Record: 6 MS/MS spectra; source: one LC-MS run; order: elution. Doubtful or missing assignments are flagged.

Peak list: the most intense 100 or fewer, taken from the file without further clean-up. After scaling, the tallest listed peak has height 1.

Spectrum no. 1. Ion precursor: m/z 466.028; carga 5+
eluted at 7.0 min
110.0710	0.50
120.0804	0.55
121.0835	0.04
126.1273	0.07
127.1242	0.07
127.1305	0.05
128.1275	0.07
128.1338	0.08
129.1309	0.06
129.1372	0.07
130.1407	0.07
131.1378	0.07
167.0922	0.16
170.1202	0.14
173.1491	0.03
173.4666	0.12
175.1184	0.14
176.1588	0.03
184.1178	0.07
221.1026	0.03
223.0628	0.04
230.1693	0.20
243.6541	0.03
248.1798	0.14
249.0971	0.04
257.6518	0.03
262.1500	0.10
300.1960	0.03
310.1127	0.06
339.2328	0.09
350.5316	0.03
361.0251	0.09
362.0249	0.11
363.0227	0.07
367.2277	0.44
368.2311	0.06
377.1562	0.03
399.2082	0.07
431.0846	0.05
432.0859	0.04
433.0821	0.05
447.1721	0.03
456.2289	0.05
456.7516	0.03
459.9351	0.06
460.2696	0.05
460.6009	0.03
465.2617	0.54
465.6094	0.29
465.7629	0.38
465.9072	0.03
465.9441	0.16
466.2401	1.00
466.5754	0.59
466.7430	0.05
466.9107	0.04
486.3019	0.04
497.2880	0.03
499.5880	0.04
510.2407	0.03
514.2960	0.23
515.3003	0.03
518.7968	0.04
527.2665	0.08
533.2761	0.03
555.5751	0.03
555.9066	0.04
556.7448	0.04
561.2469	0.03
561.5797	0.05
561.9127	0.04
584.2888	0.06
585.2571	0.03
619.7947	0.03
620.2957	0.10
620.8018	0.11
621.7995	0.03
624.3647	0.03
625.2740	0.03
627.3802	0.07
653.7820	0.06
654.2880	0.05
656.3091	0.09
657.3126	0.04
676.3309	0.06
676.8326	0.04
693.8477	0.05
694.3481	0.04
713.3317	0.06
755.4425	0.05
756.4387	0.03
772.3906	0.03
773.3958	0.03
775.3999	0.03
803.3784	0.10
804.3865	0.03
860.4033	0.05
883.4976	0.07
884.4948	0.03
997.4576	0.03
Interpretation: [+229.1629]-HFLQQHHGDH[+57.0215]FEQHSR 45%; or [+229.1629]-HFLQQHHGD[+57.0215]HFEQHSR 20%; or [+229.1629]-HFLQQH[+57.0215]HGDHFEQHSR 5%
Peak assignments for the leading candidate:
110.0710: imm H
120.0804: imm F
121.0835: imm F+i
126.1273: tag reporter
127.1242: tag reporter
127.1305: tag reporter
128.1275: tag reporter
128.1338: tag reporter
129.1309: tag reporter
129.1372: tag reporter
130.1407: tag reporter
131.1378: tag reporter
175.1184: y1
184.1178: b1^2
230.1693: whole tag
257.6518: b2^2
262.1500: y2
310.1127: internal DH[+57.0215]
339.2328: a1
367.2277: b1
368.2311: b1+i
399.2082: y3
447.1721: internal HHGD
486.3019: a2
510.2407: y4-NH3
514.2960: b2
515.3003: b2+i
527.2665: y4
556.7448: y8^2
585.2571: y9^2
627.3802: b3
653.7820: y10^2
654.2880: y10^2+i
656.3091: y5
657.3126: y5+i
755.4425: b4
803.3784: y6
804.3865: y6+i
883.4976: b5
884.4948: b5+i
997.4576: y7

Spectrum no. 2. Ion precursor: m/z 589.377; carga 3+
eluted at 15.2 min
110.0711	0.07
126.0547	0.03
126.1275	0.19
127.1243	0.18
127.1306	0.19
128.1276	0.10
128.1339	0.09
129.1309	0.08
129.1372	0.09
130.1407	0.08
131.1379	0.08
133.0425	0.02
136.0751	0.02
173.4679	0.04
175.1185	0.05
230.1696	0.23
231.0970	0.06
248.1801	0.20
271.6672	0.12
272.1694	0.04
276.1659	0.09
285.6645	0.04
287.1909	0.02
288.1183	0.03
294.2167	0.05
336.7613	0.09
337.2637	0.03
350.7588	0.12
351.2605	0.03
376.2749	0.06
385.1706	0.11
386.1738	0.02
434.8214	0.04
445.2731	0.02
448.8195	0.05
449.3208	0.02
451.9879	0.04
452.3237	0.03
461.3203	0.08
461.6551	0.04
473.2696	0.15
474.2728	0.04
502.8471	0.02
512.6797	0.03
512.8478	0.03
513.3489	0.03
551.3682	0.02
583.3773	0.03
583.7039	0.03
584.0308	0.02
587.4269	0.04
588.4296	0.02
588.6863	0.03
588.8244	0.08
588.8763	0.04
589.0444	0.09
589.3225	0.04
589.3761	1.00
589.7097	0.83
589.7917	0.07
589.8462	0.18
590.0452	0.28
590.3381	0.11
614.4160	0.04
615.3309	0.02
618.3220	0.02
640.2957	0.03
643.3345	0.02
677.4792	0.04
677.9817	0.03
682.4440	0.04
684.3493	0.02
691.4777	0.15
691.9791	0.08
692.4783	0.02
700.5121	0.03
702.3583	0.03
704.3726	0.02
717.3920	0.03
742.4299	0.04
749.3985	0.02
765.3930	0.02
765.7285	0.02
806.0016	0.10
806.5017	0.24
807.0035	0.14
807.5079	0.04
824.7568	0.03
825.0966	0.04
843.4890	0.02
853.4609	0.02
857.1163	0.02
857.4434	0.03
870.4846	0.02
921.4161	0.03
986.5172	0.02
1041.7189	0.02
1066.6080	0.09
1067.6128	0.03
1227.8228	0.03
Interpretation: [+229.1629]-K[+229.1629]IPVQK[+229.1629]PGPD 99%
Peak assignments:
126.1275: tag reporter
127.1243: tag reporter
127.1306: tag reporter
128.1276: tag reporter
128.1339: tag reporter
129.1309: tag reporter
129.1372: tag reporter
130.1407: tag reporter
131.1379: tag reporter
230.1696: whole tag
231.0970: y2
288.1183: y3
294.2167: b1^2
350.7588: b2^2
351.2605: b2^2+i
385.1706: y4
386.1738: y4+i
448.8195: b4^2
449.3208: b4^2+i
512.8478: b5^2
513.3489: b5^2+i
583.3773: precursor-H2O^3
583.7039: precursor-NH3^3
587.4269: b1
588.4296: b1+i
589.3761: precursor^3
589.7097: precursor^3+i
590.0452: precursor^3+2i
682.4440: internal PVQK[+229.1629]
691.4777: b6^2
691.9791: b6^2+i
692.4783: b6^2+2i
700.5121: b2
742.4299: y5
853.4609: y6-NH3
870.4846: y6
1066.6080: y8
1067.6128: y8+i

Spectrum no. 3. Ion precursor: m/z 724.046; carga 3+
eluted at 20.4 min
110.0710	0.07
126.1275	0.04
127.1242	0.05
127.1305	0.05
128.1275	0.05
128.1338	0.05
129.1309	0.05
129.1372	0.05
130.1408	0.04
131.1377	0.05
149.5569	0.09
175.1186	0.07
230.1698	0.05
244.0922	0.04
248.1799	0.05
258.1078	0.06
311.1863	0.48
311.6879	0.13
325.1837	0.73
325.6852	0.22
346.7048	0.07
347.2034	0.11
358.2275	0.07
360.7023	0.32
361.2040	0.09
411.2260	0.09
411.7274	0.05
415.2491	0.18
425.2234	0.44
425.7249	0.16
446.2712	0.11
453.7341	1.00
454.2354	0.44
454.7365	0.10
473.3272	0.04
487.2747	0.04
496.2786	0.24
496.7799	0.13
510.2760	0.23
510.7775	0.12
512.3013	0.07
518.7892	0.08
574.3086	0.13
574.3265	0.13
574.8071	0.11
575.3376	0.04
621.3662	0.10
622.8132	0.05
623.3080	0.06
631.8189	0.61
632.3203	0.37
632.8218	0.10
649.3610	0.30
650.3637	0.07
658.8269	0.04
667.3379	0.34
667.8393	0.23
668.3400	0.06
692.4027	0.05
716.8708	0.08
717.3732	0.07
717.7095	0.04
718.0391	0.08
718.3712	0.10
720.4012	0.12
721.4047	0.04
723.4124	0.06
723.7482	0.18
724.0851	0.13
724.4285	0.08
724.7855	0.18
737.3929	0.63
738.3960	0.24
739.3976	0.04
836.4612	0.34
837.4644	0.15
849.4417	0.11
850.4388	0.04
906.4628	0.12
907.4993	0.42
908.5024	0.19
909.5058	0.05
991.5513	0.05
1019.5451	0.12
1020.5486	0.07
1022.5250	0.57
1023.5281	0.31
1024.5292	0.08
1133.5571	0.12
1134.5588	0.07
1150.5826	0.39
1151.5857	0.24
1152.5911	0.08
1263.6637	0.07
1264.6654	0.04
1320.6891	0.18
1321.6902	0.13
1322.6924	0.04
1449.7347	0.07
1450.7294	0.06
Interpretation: [+229.1629]-QGPHAEGLQDAVYQVATR picked at isotope +1 99%
Peak assignments:
110.0710: imm H
126.1275: tag reporter
127.1242: tag reporter
127.1305: tag reporter
128.1275: tag reporter
128.1338: tag reporter
129.1309: tag reporter
129.1372: tag reporter
130.1408: tag reporter
131.1377: tag reporter
175.1186: y1
230.1698: whole tag
244.0922: internal QD
258.1078: internal AEG
325.1837: b4^2
325.6852: b4^2+i
347.2034: y3
358.2275: b1
360.7023: b5^2
361.2040: b5^2+i
415.2491: b2
425.2234: b6^2
425.7249: b6^2+i
446.2712: y4
453.7341: b7^2
454.2354: b7^2+i
454.7365: b7^2+2i
510.2760: b8^2
510.7775: b8^2+i
512.3013: b3
574.3086: b9^2
574.3265: y5
574.8071: b9^2+i
621.3662: a4
622.8132: b10-H2O^2
623.3080: b10-NH3^2
631.8189: b10^2
632.3203: b10^2+i
632.8218: b10^2+2i
649.3610: b4
650.3637: b4+i
658.8269: b11-NH3^2
667.3379: b11^2
667.8393: b11^2+i
668.3400: b11^2+2i
692.4027: a5
716.8708: b12^2
717.3732: b12^2+i
718.0391: precursor-NH3^3
718.3712: precursor-NH3^3+i
720.4012: b5
721.4047: b5+i
737.3929: y6
738.3960: y6+i
739.3976: y6+2i
836.4612: y7
837.4644: y7+i
849.4417: b6
850.4388: b6+i
906.4628: b7
907.4993: y8
908.5024: y8+i
909.5058: y8+2i
991.5513: a8
1019.5451: b8
1020.5486: b8+i
1022.5250: y9
1023.5281: y9+i
1024.5292: y9+2i
1133.5571: y10-NH3
1134.5588: y10-NH3+i
1150.5826: y10
1151.5857: y10+i
1152.5911: y10+2i
1263.6637: y11
1264.6654: y11+i
1320.6891: y12
1321.6902: y12+i
1322.6924: y12+2i
1449.7347: y13
1450.7294: y13+i

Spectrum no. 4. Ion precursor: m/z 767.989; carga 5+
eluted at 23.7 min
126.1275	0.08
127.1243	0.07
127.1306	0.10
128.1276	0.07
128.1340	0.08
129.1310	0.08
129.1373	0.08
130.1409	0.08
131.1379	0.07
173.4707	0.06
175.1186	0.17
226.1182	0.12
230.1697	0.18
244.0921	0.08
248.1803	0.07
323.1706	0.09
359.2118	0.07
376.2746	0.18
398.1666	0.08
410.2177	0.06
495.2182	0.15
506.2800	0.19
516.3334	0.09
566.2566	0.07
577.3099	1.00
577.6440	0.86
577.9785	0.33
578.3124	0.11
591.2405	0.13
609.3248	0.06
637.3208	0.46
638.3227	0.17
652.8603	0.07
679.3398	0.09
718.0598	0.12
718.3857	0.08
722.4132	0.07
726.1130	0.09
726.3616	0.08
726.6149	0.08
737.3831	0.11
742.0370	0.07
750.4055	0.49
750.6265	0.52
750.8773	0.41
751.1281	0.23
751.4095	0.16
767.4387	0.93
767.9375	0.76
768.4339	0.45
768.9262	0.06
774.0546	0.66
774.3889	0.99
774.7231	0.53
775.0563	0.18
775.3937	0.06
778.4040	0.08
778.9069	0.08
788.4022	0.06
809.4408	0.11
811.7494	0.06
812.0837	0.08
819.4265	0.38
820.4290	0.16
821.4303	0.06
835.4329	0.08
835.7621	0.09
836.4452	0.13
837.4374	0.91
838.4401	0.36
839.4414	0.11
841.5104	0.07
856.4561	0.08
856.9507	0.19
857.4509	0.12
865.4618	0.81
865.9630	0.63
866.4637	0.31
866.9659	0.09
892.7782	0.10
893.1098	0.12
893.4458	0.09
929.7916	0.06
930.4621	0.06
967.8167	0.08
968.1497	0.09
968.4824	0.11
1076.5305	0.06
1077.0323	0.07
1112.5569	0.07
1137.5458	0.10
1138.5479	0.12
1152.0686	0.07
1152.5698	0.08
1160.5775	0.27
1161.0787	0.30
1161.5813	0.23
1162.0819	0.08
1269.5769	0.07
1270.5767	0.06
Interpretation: [+229.1629]-EFMLSPPQGDALPAGSYDPGRDTYQAPPK[+229.1629]DR picked at isotope +1 99%
Peak assignments:
126.1275: tag reporter
127.1243: tag reporter
127.1306: tag reporter
128.1276: tag reporter
128.1340: tag reporter
129.1310: tag reporter
129.1373: tag reporter
130.1409: tag reporter
131.1379: tag reporter
175.1186: y1
226.1182: internal PQ
230.1697: whole tag
244.0921: internal GDA
323.1706: internal PPQ
359.2118: b1
398.1666: internal PQGD
495.2182: internal PPQGD
506.2800: b2
566.2566: internal PPQGDA
577.3099: y13^3
577.6440: y13^3+i
577.9785: y13^3+2i
578.3124: y13^3+3i
591.2405: internal PAGSYD
609.3248: a3
637.3208: b3
638.3227: b3+i
652.8603: y9^2
722.4132: a4
750.4055: b4
774.0546: y19^3
774.3889: y19^3+i
774.7231: y19^3+2i
775.0563: y19^3+3i
809.4408: a5
811.7494: y20^3
812.0837: y20^3+i
819.4265: b5-H2O
820.4290: b5-H2O+i
821.4303: b5-H2O+2i
835.4329: y21^3
835.7621: y21^3+i
837.4374: b5
838.4401: b5+i
839.4414: b5+2i
841.5104: y5
856.4561: y13-H2O^2
856.9507: y13-NH3^2
857.4509: y13-NH3^2+i
865.4618: y13^2
865.9630: y13^2+i
866.4637: y13^2+2i
866.9659: y13^2+3i
892.7782: y23^3
893.1098: y23^3+i
893.4458: y23^3+2i
967.8167: y25^3
968.1497: y25^3+i
968.4824: y25^3+2i
1076.5305: y17^2
1077.0323: y17^2+i
1152.0686: y19-NH3^2
1152.5698: y19-NH3^2+i
1160.5775: y19^2
1161.0787: y19^2+i
1161.5813: y19^2+2i
1162.0819: y19^2+3i

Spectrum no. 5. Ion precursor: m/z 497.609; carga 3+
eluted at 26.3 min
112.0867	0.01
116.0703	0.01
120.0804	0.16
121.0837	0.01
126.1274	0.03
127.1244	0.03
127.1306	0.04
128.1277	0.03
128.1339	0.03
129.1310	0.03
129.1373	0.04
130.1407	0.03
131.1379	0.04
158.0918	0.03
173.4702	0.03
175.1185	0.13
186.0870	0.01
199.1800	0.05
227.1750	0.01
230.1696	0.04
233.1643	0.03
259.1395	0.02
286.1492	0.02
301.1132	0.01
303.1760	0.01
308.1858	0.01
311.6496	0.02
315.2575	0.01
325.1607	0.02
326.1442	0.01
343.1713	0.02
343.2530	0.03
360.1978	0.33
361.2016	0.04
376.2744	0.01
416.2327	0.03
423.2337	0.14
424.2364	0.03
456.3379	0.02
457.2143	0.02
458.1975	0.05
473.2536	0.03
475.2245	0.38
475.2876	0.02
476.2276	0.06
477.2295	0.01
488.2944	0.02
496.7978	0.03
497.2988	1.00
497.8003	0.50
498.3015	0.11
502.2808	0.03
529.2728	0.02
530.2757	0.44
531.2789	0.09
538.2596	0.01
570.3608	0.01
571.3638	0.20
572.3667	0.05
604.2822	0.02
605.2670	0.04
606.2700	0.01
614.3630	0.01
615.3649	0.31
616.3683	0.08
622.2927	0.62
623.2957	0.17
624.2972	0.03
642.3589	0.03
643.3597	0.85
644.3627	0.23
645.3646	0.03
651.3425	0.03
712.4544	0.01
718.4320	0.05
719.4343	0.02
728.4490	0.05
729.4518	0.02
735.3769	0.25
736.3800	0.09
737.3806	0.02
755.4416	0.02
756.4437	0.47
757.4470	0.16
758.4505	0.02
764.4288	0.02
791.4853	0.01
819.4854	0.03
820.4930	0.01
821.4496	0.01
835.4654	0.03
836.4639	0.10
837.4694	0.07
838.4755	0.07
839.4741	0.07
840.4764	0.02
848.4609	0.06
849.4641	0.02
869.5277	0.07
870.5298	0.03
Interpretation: [+229.1629]-GEGGILLFN[+0.9840]GQR 99%
Peak assignments:
112.0867: imm R-NH3
120.0804: imm F
121.0837: imm F+i
126.1274: tag reporter
127.1244: tag reporter
127.1306: tag reporter
128.1277: tag reporter
128.1339: tag reporter
129.1310: tag reporter
129.1373: tag reporter
130.1407: tag reporter
131.1379: tag reporter
158.0918: y1-NH3
175.1185: y1
186.0870: internal GQ
199.1800: internal IL-CO
227.1750: internal IL
230.1696: whole tag
286.1492: y2-NH3
301.1132: internal N[+0.9840]GQ
303.1760: y2
311.6496: y5^2
343.1713: y3-NH3
360.1978: y3
361.2016: y3+i
416.2327: b2
457.2143: y4-H2O
458.1975: y4-NH3
473.2536: b3
475.2245: y4
476.2276: y4+i
477.2295: y4+2i
502.2808: a4
530.2757: b4
531.2789: b4+i
605.2670: y5-NH3
606.2700: y5-NH3+i
615.3649: a5
616.3683: a5+i
622.2927: y5
623.2957: y5+i
624.2972: y5+2i
643.3597: b5
644.3627: b5+i
645.3646: b5+2i
728.4490: a6
729.4518: a6+i
735.3769: y6
736.3800: y6+i
737.3806: y6+2i
756.4437: b6
757.4470: b6+i
758.4505: b6+2i
848.4609: y7
849.4641: y7+i
869.5277: b7
870.5298: b7+i

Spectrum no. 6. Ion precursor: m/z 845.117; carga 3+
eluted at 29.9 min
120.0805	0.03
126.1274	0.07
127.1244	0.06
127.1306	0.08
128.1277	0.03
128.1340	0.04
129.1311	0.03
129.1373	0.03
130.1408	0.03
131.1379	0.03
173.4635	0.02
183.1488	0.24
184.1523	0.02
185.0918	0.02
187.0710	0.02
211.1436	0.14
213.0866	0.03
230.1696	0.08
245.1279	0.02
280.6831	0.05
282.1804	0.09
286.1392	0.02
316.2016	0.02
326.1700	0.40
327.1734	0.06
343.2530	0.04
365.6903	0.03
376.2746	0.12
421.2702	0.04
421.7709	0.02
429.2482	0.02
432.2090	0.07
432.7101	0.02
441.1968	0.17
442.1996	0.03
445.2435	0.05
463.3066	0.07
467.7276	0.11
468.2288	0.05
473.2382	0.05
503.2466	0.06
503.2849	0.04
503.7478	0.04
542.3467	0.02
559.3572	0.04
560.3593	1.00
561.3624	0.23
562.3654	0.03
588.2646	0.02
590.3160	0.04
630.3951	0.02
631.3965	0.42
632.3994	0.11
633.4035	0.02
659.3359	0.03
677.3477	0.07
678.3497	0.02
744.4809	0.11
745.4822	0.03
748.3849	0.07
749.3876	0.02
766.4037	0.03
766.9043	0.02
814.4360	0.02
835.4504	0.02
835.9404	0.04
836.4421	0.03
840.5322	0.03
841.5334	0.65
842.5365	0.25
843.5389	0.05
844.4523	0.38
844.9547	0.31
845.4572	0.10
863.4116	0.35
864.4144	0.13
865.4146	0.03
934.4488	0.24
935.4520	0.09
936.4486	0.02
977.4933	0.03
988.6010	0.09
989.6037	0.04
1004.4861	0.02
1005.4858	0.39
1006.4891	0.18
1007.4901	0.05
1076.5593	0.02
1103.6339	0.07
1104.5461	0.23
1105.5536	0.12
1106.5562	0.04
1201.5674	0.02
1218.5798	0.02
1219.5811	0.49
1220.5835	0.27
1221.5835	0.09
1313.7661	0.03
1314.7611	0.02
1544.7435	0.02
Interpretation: [+229.1629]-IC[+57.0215]SSADAAVDPIDFPIAPSK[+229.1629] picked at isotope +1 99%
Peak assignments:
120.0805: imm F
126.1274: tag reporter
127.1244: tag reporter
127.1306: tag reporter
128.1277: tag reporter
128.1340: tag reporter
129.1311: tag reporter
129.1373: tag reporter
130.1408: tag reporter
131.1379: tag reporter
183.1488: internal PI-CO
184.1523: internal PI-CO+i
185.0918: internal PS
187.0710: internal AD
211.1436: internal PI
213.0866: internal DP
230.1696: whole tag
245.1279: internal FP
280.6831: y3^2
282.1804: internal PIA
286.1392: internal AVD
316.2016: y4^2
326.1700: internal DPI
327.1734: internal DPI+i
343.2530: b1
376.2746: y1
421.2702: y6^2
421.7709: y6^2+i
429.2482: internal FPIA
441.1968: internal DPID
442.1996: internal DPID+i
463.3066: y2
473.2382: internal PIDF
503.2849: b2
542.3467: y3-H2O
560.3593: y3
561.3624: y3+i
562.3654: y3+2i
590.3160: b3
631.3965: y4
632.3994: y4+i
633.4035: y4+2i
659.3359: b4-H2O
677.3477: b4
678.3497: b4+i
744.4809: y5
745.4822: y5+i
748.3849: b5
749.3876: b5+i
841.5334: y6
842.5365: y6+i
843.5389: y6+2i
863.4116: b6
864.4144: b6+i
865.4146: b6+2i
934.4488: b7
935.4520: b7+i
936.4486: b7+2i
977.4933: a8
988.6010: y7
989.6037: y7+i
1005.4858: b8
1006.4891: b8+i
1007.4901: b8+2i
1076.5593: a9
1103.6339: y8
1104.5461: b9
1105.5536: b9+i
1106.5562: b9+2i
1201.5674: b10-H2O
1219.5811: b10
1220.5835: b10+i
1221.5835: b10+2i
1313.7661: y10
1314.7611: y10+i
1544.7435: b13

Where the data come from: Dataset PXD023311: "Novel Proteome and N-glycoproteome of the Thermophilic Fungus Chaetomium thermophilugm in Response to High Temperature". Derived from Thermochaetoides thermophila. The sample: strain: CGMCC 3.17990; material: mycelium; medium: CCM medium; time: 3 days growth; temperature: 30, 50 and 55 °C mixed in one TMT set; fraction: 18. The protease here was trypsin. Peptides were fragmented with HCD and the spectra were recorded on Q Exactive Plus.